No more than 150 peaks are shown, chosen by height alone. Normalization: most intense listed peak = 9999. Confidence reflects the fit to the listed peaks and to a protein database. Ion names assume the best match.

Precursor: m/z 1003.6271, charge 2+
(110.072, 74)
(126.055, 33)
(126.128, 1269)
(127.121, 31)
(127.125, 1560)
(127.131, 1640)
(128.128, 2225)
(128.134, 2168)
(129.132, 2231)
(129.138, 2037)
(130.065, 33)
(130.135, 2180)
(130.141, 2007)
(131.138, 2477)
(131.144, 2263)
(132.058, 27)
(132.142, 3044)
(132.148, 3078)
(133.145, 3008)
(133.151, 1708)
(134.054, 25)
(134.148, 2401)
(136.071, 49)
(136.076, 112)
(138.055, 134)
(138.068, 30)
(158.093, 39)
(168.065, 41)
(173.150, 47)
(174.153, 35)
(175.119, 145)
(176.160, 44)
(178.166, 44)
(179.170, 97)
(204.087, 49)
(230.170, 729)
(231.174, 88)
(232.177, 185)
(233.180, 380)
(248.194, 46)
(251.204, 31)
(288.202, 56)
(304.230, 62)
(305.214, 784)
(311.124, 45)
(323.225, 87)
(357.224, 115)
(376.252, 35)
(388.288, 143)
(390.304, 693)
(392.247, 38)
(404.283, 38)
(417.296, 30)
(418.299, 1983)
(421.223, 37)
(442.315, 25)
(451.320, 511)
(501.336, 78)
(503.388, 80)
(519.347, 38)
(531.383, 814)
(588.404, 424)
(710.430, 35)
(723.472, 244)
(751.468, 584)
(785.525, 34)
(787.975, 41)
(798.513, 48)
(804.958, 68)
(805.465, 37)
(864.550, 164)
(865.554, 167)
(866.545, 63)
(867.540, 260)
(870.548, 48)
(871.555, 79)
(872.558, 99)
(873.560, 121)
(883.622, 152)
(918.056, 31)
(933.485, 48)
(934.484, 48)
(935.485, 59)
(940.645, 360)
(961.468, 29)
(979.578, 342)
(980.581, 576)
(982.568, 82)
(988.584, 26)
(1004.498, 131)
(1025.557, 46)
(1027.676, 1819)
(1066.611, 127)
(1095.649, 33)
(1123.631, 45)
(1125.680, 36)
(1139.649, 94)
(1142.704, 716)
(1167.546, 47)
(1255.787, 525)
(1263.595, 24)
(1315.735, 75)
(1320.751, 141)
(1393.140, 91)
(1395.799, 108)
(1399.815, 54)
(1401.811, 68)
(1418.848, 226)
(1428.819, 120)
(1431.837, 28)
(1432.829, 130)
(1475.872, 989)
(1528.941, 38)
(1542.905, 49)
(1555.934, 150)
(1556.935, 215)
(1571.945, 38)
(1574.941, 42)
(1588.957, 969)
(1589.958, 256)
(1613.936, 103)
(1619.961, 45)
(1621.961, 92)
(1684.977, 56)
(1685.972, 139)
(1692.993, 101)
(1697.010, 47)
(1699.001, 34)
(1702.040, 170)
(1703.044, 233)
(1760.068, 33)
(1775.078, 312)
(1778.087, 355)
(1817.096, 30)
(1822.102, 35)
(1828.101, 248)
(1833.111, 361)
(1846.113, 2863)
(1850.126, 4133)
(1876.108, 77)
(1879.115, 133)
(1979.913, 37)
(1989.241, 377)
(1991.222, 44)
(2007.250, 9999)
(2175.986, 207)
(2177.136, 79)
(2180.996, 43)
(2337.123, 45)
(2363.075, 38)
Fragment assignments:
  451.32 y1
  883.62 y2
  940.65 y3
  1027.68 y4
  1142.70 y5
  1255.79 y6
  1418.85 y7
  1475.87 y8
  1588.96 y9
  418.30 b1
  531.38 b2
  588.40 b3
  751.47 b4
  864.55 b5
  979.58 b6
  1066.61 b7
  1123.63 b8
  1555.93 b9
  1125.68 y5-NH3
  1401.81 y7-NH3
  390.30 a1
  503.39 a2
  723.47 a4
  136.08 imm. Y
  305.21 intact tag
  126.13 reporter
  127.12 reporter
  127.13 reporter
  127.13 reporter
  128.13 reporter
  128.13 reporter
  129.13 reporter
  129.14 reporter
  130.14 reporter
  130.14 reporter
  131.14 reporter
  131.14 reporter
  132.14 reporter
  132.15 reporter
  133.15 reporter
  133.15 reporter
  134.15 reporter
  865.55 b5 13C
  1556.94 b9 13C
  1589.96 y9 13C
Candidate: [+304.2071]-ILGYIDSGK[+304.2071]K[+304.2071]
Probability: 99%
Chemical formula: C74[13C]21H159N15[15N]6O24 | Bonds covered: 9 of 9 | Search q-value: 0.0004 | Source protein: aldehyde dehydrogenase (NAD(+)) (ALDH2, A0A9F2R1N7) | Position in protein: 379-388 | Neutral mass: 2005.240 Da | Order taken from the database: none

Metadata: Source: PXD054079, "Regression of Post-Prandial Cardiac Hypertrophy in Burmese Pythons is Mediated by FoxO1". The specimen is from Python bivittatus. Sample conditions: material: heart ventricle tissue; mixed: pooled feeding timepoints (TMT multiplex). enzyme=trypsin. Mass spectrometer: Q Exactive HF-X. The software merged each recognised isotope cluster into one peak at charge 1.